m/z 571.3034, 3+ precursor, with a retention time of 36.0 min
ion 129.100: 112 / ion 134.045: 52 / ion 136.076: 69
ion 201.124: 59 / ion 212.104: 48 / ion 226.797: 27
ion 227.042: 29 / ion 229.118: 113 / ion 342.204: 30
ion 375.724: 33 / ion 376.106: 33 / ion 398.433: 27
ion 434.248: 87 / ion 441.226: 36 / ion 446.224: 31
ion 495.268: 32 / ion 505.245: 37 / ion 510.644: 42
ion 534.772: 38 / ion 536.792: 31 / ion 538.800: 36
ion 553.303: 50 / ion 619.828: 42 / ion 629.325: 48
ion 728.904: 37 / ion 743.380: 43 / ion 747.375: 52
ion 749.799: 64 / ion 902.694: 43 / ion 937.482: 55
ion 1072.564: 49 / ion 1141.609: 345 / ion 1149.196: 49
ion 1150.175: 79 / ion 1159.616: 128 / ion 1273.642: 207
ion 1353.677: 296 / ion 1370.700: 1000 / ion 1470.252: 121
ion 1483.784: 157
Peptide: LDLPNSGGEAQAKKLGN (0.90)
PTMs: none
Molecular formula: C72H122N22O26
Calculated mass: 1710.8901 Da
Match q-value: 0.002
Identified fragments:
  1072.564 y11
  536.792 y11 2+
  1159.616 y12 +S
  1273.642 y13 +N
  1370.700 y14 +P
  1483.784 y15 +L
  495.268 y15 3+
  229.118 b2 +LD
  342.204 b3 +L
  553.303 b5 +PN
  1141.609 y12-H2O
  1353.677 y14-NH3
  201.124 a2
  212.104 internal-PN

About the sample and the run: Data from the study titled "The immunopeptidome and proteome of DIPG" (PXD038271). Biological source: Homo sapiens. Prep note: protease digestion skipped.